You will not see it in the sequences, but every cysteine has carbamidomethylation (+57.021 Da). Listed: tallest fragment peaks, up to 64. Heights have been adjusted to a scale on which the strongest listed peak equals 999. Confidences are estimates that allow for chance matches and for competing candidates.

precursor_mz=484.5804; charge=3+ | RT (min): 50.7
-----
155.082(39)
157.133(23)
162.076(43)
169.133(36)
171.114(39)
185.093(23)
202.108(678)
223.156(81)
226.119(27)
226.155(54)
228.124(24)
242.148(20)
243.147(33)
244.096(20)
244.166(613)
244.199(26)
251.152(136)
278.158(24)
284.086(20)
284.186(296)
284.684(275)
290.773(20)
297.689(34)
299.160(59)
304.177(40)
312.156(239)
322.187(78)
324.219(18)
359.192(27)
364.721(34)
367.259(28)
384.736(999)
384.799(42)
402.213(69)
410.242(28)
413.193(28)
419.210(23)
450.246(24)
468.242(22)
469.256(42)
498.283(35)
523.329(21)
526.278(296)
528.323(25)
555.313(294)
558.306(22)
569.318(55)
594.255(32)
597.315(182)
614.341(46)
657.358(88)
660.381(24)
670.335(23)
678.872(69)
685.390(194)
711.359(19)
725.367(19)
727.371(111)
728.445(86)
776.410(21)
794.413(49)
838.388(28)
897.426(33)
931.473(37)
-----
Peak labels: a2 (223.16); y2-H2O (226.16); y2 (244.17); b2 (251.15); y5 2+ (278.16); b6 2+ (299.16); b3-H2O (304.18); internal DPV (312.16); b3 (322.19); y3 (359.19); y8-H2O 2+ (419.21); b4 (469.26); a5 (498.28); b5 (526.28); y5 (555.31); a6 (569.32); b6 (597.32); y6 (670.34); b7 (725.37); y7 (727.37); y8-NH3 (838.39); b9 (897.43)
Top hit: HLAFGAQGDPVDPK
Assignment confidence: 99%
Lower-ranked matches: n/a
PTMs: none; Chemical formula: C65H98N18O20; Error: -0.8 ppm; Bond coverage: 10 of 13; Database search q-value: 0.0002; From protein: Uncharacterized protein (RvY_17077-1, A0A1D1W0W6); Neutral mass: 1450.719 Da

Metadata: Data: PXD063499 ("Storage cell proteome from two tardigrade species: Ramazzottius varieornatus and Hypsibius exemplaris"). Species listed for the study: Ramazzottius varieornatus and Hypsibius exemplaris. Experimental condition: material: storage cells; treatment: starved 48 h. Proteolysis: trypsin. Peptides were fragmented with HCD and the spectra were recorded on Orbitrap Exploris 480.